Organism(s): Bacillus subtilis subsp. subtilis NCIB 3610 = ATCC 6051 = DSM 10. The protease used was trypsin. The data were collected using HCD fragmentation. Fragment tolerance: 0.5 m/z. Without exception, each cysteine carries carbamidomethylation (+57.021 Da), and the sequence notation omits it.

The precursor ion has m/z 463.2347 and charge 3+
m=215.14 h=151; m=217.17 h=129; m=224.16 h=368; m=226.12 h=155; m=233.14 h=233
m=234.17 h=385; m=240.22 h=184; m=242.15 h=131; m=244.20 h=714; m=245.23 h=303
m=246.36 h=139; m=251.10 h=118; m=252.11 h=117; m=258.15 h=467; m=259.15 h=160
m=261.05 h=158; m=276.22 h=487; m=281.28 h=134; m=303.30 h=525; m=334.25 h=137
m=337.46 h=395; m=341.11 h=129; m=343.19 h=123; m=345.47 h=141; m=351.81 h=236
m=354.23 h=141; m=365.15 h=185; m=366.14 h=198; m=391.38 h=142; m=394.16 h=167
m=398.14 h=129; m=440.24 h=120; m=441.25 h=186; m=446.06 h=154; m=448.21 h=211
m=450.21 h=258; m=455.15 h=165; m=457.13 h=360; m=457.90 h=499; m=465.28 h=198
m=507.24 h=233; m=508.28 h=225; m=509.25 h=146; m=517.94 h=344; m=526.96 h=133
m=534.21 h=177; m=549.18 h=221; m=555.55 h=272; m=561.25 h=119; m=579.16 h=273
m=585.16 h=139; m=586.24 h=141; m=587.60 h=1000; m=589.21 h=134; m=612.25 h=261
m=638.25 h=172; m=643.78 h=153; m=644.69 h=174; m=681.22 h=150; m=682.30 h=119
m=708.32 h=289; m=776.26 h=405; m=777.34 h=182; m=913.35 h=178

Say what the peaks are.
m/z 276.22: y2 +EK
m/z 448.21: y4 +GD
m/z 549.18: y5 +T
m/z 776.26: y8 +GGI
m/z 913.35: y9 +H
m/z 587.60: y11++ +M(+15.99)I
m/z 643.78: y12++ +L
m/z 215.14: b2 +TL
m/z 612.25: b5 +M(+15.99)IH
m/z 777.34: y8 iso1

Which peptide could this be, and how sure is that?
1) TLM(+15.99)IHGGITGDEK [confident]

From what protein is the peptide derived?
Cystathionine gamma-lyase (mccB, O05394), residues 5 to 17.

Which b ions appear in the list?
b2 and b5.